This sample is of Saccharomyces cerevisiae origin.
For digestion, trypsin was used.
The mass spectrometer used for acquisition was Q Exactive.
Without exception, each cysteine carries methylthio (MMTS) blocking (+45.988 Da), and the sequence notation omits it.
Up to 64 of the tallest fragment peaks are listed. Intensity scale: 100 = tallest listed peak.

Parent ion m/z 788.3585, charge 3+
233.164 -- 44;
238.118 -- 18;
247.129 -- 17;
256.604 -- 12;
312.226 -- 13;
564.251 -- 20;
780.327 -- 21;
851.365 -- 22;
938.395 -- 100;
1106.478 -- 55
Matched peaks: 564.251 [y5]; 780.327 [y7]; 851.365 [y8]; 938.395 [y9]; 1106.478 [y11]; 233.164 [a2]
Peptide: IFSQTTNSTYNPASATDNMSGR (confidence 60%); alternatively another sequence or form (confidence 40%)
Measured neutral mass: 2362.054 Da